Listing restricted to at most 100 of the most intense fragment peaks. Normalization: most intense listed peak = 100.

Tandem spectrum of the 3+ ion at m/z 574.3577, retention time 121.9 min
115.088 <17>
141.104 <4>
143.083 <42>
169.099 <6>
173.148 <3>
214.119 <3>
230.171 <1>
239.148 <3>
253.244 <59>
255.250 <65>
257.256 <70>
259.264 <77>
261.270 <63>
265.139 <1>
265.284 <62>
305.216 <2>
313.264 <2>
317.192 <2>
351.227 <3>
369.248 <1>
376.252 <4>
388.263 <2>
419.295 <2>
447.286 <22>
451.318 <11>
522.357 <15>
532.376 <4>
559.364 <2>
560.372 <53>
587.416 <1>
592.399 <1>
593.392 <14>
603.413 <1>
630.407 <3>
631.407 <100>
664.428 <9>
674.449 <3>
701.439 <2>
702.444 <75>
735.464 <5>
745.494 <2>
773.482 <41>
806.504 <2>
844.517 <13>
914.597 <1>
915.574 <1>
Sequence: [TMTpro]-AAIAAAAAAAAAAK[TMTpro] [0.99]
Modified residues: a TMTpro tag on the N-terminus and a TMTpro tag on K14
Molecular formula: C64[13C]14H135N17[15N]4O21
Error: +1.2 ppm
Precursor neutral mass: 1720.051 Da
Stretches of unproven order: none
What each peak is: {"451.32": "y1", "522.36": "y2", "593.39": "y3", "664.43": "y4", "735.46": "y5", "806.50": "y6", "376.25": "b1", "447.29": "b2", "560.37": "b3", "631.41": "b4", "702.44": "b5", "773.48": "b6", "844.52": "b7", "419.30": "a2", "532.38": "a3", "603.41": "a4", "674.45": "a5", "214.12": "int AAA", "305.22": "cleaved tag"}

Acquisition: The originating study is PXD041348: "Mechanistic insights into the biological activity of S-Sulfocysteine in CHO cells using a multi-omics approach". Origin (species): Cricetulus griseus. Sample details: run type: fraction series; strain: CHO-K1 GS; material: cells; extract: tryptic peptides, high pH reversed-phase fraction; fraction: fraction 4. The digest was prepared with trypsin. Instrument of acquisition: timsTOF Pro.